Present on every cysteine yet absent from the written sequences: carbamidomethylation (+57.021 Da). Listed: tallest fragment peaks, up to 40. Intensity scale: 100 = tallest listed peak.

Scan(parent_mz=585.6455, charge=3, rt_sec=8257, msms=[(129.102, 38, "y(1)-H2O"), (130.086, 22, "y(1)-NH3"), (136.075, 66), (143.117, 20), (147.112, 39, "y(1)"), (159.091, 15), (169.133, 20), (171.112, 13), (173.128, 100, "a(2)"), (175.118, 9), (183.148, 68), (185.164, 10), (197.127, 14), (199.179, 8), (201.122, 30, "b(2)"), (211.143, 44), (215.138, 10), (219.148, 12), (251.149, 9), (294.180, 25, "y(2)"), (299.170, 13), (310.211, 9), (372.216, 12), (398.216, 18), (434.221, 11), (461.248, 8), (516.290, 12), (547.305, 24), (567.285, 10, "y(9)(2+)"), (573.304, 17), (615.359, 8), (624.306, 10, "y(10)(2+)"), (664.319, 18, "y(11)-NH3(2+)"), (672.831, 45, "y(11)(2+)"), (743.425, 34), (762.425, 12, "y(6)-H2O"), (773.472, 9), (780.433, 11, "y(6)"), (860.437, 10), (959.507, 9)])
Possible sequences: {"SLPLPNHDTMELLFK": "almost certain"}
PTMs: none | Error: +4.2 ppm | From protein: Rho GTPase activating protein 27, like (arhgap27l, A0A671WHQ9) | Measured neutral mass: 1753.915 Da | Residues the ladder does not order: S1-L2, P3-L4, H7-T9, M10-L13

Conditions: Origin (species): Sparus aurata. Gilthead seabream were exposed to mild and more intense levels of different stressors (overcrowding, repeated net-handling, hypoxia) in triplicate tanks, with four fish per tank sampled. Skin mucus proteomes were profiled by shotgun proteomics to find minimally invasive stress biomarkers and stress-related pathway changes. The protease used was trypsin. Mass spectrometer used: Q Exactive.